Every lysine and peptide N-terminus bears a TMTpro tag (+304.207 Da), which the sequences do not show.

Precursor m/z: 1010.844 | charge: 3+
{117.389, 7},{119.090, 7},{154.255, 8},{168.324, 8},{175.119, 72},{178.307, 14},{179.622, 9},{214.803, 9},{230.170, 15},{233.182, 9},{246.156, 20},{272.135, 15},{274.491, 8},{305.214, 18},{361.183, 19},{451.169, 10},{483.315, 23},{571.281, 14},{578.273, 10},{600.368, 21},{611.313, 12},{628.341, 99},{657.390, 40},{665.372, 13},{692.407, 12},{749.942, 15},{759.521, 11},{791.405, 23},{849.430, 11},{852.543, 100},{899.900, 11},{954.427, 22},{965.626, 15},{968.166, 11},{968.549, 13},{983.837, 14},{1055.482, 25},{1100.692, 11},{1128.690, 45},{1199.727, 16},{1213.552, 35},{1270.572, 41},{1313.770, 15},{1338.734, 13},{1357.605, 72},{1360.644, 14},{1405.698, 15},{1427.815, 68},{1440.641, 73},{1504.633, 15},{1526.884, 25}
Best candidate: KDLYANNVM(ox)SGGTTM(diox)YPGIADR
Confidence: probable, 90%
Lower-ranked matches: none found
Modified residues: oxidation on M9 and dioxidation on M15; Formula: C117[13C]14H210N30[15N]4O43S2; Calculated mass: 3029.5084 Da; Protein match: Actin, alpha skeletal muscle (Acta1, P68134); Position in protein: 293-314
Interpreted peaks:
m/z 852.543: b2+
m/z 628.341: y6+
m/z 1440.641: y14-CH4SO+
m/z 175.119: y1+
m/z 1357.605: y13+
m/z 1427.815: b7+
m/z 1128.690: b4+
m/z 1270.572: y12+
m/z 657.390: b6++
m/z 1213.552: y11+
m/z 1055.482: y9+
m/z 1526.884: b8+
m/z 483.315: b3++
m/z 791.405: y7+
m/z 954.427: y8+
m/z 600.368: b5++
m/z 361.183: y3+
m/z 305.214: intact tag
m/z 1199.727: b5+
m/z 1504.633: y14+
m/z 965.626: b3+
m/z 1313.770: b6+
m/z 272.135: y2-H2O+
m/z 611.313: y6-NH3+
m/z 1100.692: a4+

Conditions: Species: Mus musculus. Proteins were cut into peptides with trypsin. Instrument for these spectra: Orbitrap Fusion Lumos.